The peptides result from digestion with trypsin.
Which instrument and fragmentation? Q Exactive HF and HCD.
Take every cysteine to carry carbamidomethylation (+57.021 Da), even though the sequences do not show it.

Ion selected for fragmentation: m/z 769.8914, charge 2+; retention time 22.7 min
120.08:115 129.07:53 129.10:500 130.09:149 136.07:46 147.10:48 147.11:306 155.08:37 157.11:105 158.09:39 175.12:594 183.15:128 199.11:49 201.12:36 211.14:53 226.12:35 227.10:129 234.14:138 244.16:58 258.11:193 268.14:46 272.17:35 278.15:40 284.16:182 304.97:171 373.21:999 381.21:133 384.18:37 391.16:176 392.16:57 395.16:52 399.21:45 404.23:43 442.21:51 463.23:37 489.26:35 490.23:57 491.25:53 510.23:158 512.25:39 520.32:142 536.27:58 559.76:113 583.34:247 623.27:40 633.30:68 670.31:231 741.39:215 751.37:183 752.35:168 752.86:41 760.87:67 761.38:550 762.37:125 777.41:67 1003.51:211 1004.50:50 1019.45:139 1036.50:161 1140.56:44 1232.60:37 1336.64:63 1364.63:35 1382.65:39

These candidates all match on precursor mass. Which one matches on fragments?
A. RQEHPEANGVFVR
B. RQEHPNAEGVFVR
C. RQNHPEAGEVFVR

Final answer: C, RQNHPEAGEVFVR. Matched fragment ions of the b and y series: 6 for A, 7 for B and 11 for C.

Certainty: confident, 99%
Ions assigned: 175.12: y1+, 520.32: y4+, 777.41: y7+, 1003.51: y9+, 1140.56: y10+, 1382.65: y12+, 399.21: b3+, 536.27: b4+, 762.37: b6+, 1019.45: b9+, 510.23: b9++, 559.76: b10++, 633.30: b11++, 1364.63: b12+, 157.11: y1-H2O+, 158.09: y1-NH3+, 404.23: y3-NH3+, 268.14: b2-NH3+, 760.87: precursor-H2O++, 761.38: precursor-NH3++, 258.11: EAG internal, 120.08: F immonium